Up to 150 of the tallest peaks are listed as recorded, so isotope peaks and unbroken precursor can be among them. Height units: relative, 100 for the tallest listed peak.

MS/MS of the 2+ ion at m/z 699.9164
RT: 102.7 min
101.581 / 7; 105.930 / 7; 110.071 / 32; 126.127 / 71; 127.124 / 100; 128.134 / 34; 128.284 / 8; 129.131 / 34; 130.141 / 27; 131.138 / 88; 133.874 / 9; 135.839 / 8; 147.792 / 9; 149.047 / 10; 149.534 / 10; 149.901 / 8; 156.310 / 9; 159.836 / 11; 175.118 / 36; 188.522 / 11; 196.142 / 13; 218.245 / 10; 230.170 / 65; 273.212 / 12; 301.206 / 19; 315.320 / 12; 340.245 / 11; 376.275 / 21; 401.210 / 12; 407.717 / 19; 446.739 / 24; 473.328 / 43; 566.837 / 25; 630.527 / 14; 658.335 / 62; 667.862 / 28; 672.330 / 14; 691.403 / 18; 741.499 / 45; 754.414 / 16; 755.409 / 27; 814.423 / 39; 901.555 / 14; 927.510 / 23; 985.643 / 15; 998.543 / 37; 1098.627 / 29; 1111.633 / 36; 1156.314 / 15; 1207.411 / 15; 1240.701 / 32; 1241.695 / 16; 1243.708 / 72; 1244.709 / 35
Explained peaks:
175.12 y1
741.50 y7
1098.63 y11
301.21 b1
658.34 b5
814.42 b7
927.51 b8
998.54 b9
1111.63 b10
273.21 a1
691.40 parent-NH3++
230.17 whole tag
126.13 tag reporter
127.12 tag reporter
128.13 tag reporter
129.13 tag reporter
130.14 tag reporter
131.14 tag reporter
Leading candidate: (tmt)-AGQGDVGLALLR
Est. probability: 99%
Molecular formula: C58[13C]4H108N17[15N]O18; Calculated mass: 1397.8194 Da; Mass error: -0.8 ppm; Share of listed intensity explained: 55%; Cleavages seen: 7 of 11; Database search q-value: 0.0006; Species: Felis catus; Stretches of unproven order: G2-D5, V6-G7

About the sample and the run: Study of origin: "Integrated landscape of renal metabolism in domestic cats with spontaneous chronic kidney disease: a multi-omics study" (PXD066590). The sample analysed here came from Felis catus. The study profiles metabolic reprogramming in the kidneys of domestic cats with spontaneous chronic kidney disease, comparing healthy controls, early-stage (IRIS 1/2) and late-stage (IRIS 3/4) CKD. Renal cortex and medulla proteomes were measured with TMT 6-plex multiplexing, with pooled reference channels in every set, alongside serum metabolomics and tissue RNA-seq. Experimental condition: material: kidney medulla. The sample was digested using trypsin. Note that the instrument was Orbitrap Fusion Lumos.